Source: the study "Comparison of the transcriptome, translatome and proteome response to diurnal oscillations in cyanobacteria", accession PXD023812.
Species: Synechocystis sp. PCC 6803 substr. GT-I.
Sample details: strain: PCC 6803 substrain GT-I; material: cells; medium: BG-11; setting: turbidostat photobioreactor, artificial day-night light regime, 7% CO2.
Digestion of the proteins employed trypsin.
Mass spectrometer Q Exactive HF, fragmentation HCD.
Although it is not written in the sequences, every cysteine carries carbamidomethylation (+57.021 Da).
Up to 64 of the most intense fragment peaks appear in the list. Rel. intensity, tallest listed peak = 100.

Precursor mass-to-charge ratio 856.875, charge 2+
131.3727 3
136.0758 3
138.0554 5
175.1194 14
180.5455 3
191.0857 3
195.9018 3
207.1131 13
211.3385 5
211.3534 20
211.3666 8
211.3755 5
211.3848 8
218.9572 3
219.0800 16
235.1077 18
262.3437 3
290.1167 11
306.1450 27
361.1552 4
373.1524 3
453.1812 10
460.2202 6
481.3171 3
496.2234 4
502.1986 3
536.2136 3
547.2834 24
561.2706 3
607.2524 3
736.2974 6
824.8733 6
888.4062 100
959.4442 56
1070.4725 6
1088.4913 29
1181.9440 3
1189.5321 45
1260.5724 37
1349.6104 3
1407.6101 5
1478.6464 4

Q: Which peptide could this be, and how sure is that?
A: AYAM[Oxidation]ATEAPEDGSLDR
P(correct): 99%

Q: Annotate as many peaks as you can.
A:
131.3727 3 n/a
136.0758 3 immonium Y
138.0554 5 n/a
175.1194 14 y1
180.5455 3 n/a
191.0857 3 internal-AM[Oxidation]-CO
195.9018 3 n/a
207.1131 13 a2
211.3385 5 n/a
211.3534 20 n/a
211.3666 8 n/a
211.3755 5 n/a
211.3848 8 n/a
218.9572 3 n/a
219.0800 16 internal-AM[Oxidation]
235.1077 18 b2
262.3437 3 n/a
290.1167 11 internal-AM[Oxidation]A
306.1450 27 b3
361.1552 4 n/a
373.1524 3 n/a
453.1812 10 b4
460.2202 6 b5-CH4SO
481.3171 3 n/a
496.2234 4 n/a
502.1986 3 n/a
536.2136 3 n/a
547.2834 24 y5
561.2706 3 b6-CH4SO
607.2524 3 b6-H2O
736.2974 6 b7-H2O
824.8733 6 parent-CH4SO 2+
888.4062 100 y8
959.4442 56 y9
1070.4725 6 y10-H2O
1088.4913 29 y10
1181.9440 3 n/a
1189.5321 45 y11
1260.5724 37 y12
1349.6104 3 n/a
1407.6101 5 y13
1478.6464 4 y14

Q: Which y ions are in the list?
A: y1, y5, y8, y9, y10, y11, y12, y13 and y14.

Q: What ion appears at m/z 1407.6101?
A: The signal at m/z 1407.6101 is annotated y13: the last 13 residues (MATEAPEDGSLDR), charge 1+.

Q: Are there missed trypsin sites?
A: Count: 0.